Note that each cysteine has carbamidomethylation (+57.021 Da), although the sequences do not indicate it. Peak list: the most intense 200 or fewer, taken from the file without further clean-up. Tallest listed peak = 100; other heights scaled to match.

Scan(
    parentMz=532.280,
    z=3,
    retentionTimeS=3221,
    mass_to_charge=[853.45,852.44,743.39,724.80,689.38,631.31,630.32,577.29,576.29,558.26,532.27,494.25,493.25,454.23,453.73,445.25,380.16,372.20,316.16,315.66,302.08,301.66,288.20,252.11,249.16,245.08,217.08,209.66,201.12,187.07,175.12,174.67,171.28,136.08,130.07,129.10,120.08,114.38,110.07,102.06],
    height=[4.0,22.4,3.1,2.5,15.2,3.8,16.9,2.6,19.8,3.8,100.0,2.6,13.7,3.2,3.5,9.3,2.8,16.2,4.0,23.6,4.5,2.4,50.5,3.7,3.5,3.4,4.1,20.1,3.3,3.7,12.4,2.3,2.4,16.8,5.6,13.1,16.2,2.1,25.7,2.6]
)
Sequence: HNIQHIYIMGGGVR - 0.99
Formula: C70H111N23O18S
Monoisotopic mass: 1593.8198 Da
Intensity explained: 46%
Bond coverage: 8 of 13
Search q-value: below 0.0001
Observed mass: 1593.818 Da
Residues whose order the peaks leave open: H1-N2, I3-Q4, G10-V13
Peak identities:
175.12: y1
445.25: y5
576.29: y6
689.38: y7
852.44: y8
252.11: b2
493.25: b4
630.32: b5
315.66: b5++
743.39: b6
372.20: b6++
453.73: b7++
110.07: imm(H)
136.08: imm(Y)
316.16: b5++ isotope
454.23: b7++ isotope
494.25: b4 isotope
853.45: y8 isotope

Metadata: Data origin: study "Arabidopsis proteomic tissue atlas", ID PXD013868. The sample under study is from Arabidopsis thaliana. Recorded for this sample: strain: Columbia-0; genotype: wild type. Digestion: trypsin. Spectra were recorded on Q Exactive HF using HCD fragmentation.